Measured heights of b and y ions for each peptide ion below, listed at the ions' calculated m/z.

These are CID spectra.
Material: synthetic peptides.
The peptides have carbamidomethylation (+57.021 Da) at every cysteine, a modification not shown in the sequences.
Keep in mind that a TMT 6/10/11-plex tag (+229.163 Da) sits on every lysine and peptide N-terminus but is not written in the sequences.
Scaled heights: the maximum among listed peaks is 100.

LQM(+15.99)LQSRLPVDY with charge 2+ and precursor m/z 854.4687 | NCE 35
551.816 4 b7++
608.358 4 b8++
706.418 9 b10++
763.932 100 b11++

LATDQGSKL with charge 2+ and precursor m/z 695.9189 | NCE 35
343.254 17 b1
414.291 12 b2
489.360 4 y2
515.339 6 b3
576.392 4 y3
630.366 100 b4
633.413 13 y4
758.425 7 b5
761.472 48 y5
815.446 3 b6
876.499 11 y6
902.478 3 b7
977.547 16 y7
1048.584 28 y8

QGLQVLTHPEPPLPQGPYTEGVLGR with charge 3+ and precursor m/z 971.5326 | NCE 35
358.229 1 b1
415.250 1 b2
501.314 4 y5
528.334 4 b3
553.830 5 b8++
602.356 1 b9++
630.357 1 y6
637.330 4 y12++
656.393 13 b4
666.877 50 b10++
693.872 2 y13++
715.404 5 b11++
731.405 2 y7
742.399 1 y14++
755.461 15 b5
763.930 2 b12++
790.925 100 y15++
820.472 10 b13++
868.545 25 b6
903.973 7 y17++
933.028 3 b15++
969.593 4 b7
972.502 3 y18++
991.521 5 y9
1023.026 2 y19++
1048.542 9 y10
1079.568 4 y20++
1091.597 1 b18++
1106.652 25 b8
1129.102 1 y21++
1176.601 2 y11
1206.642 4 b20++
1273.654 40 y12
1278.184 4 y24++
1284.687 2 b22++
1332.747 33 b10
1341.229 1 b23++
1369.739 2 b24++
1386.738 2 y13
1483.790 6 y14
1580.843 35 y15
1639.937 2 b13
1709.886 1 y16
1806.938 9 y17

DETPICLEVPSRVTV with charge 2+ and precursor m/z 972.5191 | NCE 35
345.197 47 b1
474.303 49 y4
561.336 2 y5
575.287 47 b3
580.311 1 y10++
658.388 78 y6
672.340 2 b4
685.379 1 y12++
757.457 88 y7
785.424 26 b5
800.424 5 y14++
813.922 41 b12++
863.456 22 b13++
886.499 18 y8
913.980 23 b14++
945.455 21 b6
999.583 15 y9
1058.539 18 b7
1159.614 34 y10
1187.582 96 b8
1272.698 7 y11
1286.650 75 b9
1369.751 100 y12
1383.703 1 b10
1470.798 36 y13
1599.841 24 y14

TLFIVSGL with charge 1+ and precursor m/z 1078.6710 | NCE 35
331.218 3 b1
444.302 15 b2
591.370 47 b3
635.376 1 y6
704.454 80 b4
748.460 2 y7
803.523 100 b5
890.555 57 b6
947.576 24 b7

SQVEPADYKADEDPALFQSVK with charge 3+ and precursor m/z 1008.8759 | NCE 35
317.202 1 b1
376.276 9 y1
445.261 5 b2
475.344 2 y2
544.329 5 b3
562.376 7 y3
673.372 17 b4
690.435 7 y4
738.909 9 b9++
739.390 1 y11++
774.909 2 y12++
831.941 44 b11++
837.503 10 y5
841.462 3 b6
896.462 13 b12++
950.587 3 y6
953.975 100 b13++
956.489 29 b7
1021.624 1 y7
1035.070 18 y14++
1038.020 4 b15++
1092.583 2 y15++
1094.562 9 b16++
1118.677 75 y8
1119.552 37 b8
1168.097 9 b17++
1176.628 11 y17++
1232.126 6 b18++
1233.704 5 y9
1241.149 3 y18++
1275.642 1 b19++
1290.683 2 y19++
1325.176 3 b20++
1354.713 2 y20++
1362.747 12 y10
1477.774 3 y11
1548.811 3 y12
1662.874 2 b11
1906.943 3 b13

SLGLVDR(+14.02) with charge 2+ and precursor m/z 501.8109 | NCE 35
189.135 46 y1
287.171 3 y5++
304.162 1 y2
317.202 10 b1
403.230 2 y3
430.286 8 b2
487.308 14 b3
516.314 2 y4
573.336 12 y5
600.392 26 b4
686.420 10 y6
699.460 22 b5
814.487 100 b6

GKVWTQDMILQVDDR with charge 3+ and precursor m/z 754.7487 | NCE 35
290.146 16 y2
322.728 1 b2++
372.263 4 b3++
405.173 2 y3
465.302 6 b4++
504.241 7 y4
515.826 6 b5++
579.855 9 b6++
616.801 2 y10++
632.300 5 y5
637.369 100 b7++
644.450 3 b2
667.324 3 y11++
702.889 37 b8++
743.518 4 b3
745.384 9 y6
759.431 18 b9++
760.364 5 y12++
809.898 1 y13++
815.973 28 b10++
858.468 7 y7
880.003 27 b11++
929.597 9 b4
987.050 64 b13++
988.527 20 y14++
989.508 20 y8
1030.645 2 b5
1044.564 24 b14++
1104.535 5 y9
1158.703 1 b6
1232.594 2 y10
1273.730 3 b7
1333.642 2 y11
1404.771 1 b8
1517.855 2 b9
1519.721 1 y12

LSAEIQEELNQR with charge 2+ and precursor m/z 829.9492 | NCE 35
303.178 3 y2
343.254 28 b1
417.220 8 y3
430.286 23 b2
501.323 21 b3
515.270 3 y8++
530.305 48 y4
615.310 5 y10++
630.366 100 b4
659.347 55 y5
743.450 59 b5
788.390 26 y6
871.509 46 b6
916.448 32 y7
1000.551 61 b7
1029.532 68 y8
1129.594 64 b8
1158.575 26 y9
1229.612 32 y10
1242.678 26 b9
1316.644 96 y11
1356.721 14 b10
1484.779 14 b11

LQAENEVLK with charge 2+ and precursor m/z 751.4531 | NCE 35
343.254 64 b1
359.239 4 y4++
376.276 100 y1
471.313 82 b2
489.360 87 y2
542.350 43 b3
580.330 1 y8++
588.428 74 y3
671.393 81 b4
717.471 31 y4
785.435 33 b5
831.514 82 y5
914.478 84 b6
960.556 52 y6
1013.547 86 b7
1031.593 84 y7
1126.631 81 b8
1159.652 68 y8

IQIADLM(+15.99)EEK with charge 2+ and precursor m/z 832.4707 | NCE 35
343.254 20 b1
376.276 28 y1
471.313 29 b2
505.318 30 y2
584.397 22 b3
634.361 22 y3
655.434 18 b4
661.347 1 y9++
770.461 100 b5
781.396 12 y4
883.545 16 b6
894.480 35 y5
1009.507 13 y6
1030.580 4 b7
1080.544 24 y7
1159.623 7 b8
1193.629 8 y8
1288.666 14 b9
1321.687 15 y9

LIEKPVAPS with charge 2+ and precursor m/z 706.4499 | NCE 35
274.140 1 y3
343.254 5 b1
456.338 4 b2
470.261 2 y5
471.823 11 b4++
520.349 1 b5++
569.884 27 b6++
585.381 8 b3
605.402 100 b7++
653.929 2 b8++
827.519 6 y6
942.639 6 b4
956.561 4 y7
1069.646 6 y8
1138.760 2 b6
1209.797 3 b7

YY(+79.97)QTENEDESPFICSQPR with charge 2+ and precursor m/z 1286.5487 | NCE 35
393.234 2 b1
487.262 2 y4
636.263 3 b2
647.293 9 y5
760.377 5 y6
764.322 5 b3
865.369 2 b4
907.445 3 y7
994.412 7 b5
1004.498 27 y8
1090.436 1 y17++
1091.530 21 y9
1108.455 7 b6
1220.573 43 y10
1237.498 100 b7
1335.600 13 y11
1352.525 32 b8
1464.642 4 y12
1481.567 12 b9
1568.599 5 b10
1578.685 7 y13
1707.728 3 y14
1808.776 4 y15
1812.720 2 b12
1925.804 6 b13
1936.834 1 y16